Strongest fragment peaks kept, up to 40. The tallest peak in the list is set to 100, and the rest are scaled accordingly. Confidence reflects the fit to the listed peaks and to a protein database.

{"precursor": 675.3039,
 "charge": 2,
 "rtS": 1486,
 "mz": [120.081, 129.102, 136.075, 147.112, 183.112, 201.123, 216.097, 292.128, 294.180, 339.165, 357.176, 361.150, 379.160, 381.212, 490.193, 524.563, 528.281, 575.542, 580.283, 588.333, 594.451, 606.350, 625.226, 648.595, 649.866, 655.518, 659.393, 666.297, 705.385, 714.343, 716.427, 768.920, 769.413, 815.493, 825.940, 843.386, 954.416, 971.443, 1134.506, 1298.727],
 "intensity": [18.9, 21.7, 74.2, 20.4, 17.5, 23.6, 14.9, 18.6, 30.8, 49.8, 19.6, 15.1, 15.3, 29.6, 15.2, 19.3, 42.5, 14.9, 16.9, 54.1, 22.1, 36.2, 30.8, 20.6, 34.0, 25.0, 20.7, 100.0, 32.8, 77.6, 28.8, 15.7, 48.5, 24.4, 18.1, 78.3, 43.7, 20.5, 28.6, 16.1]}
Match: QSYQEGEFSFK
Confidence: 99%
Lower-ranked matches: n/a
Mods: none | Share of listed intensity explained: 53% | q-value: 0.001 | From protein: Ankyrin repeat-containing protein (SS50377_16537, V6LG54)
Ions assigned:
imm. F 120.08
y1-H2O 129.10
imm. Y 136.08
y1 147.11
b2 216.10
int. YQ 292.13
y2 294.18
b3-H2O 361.15
b3 379.16
y3 381.21
b4-NH3 490.19
y4 528.28
precursor-H2O²⁺ 666.30
y6 714.34
y7 843.39
y8-NH3 954.42
y8 971.44
y9 1134.51

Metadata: In terms of species, the sample is from Spironucleus salmonicida. Sample details: extract: native anti-HA co-immunoprecipitation eluate. Proteins were cut into peptides with trypsin. The spectra were recorded on Orbitrap Fusion Lumos.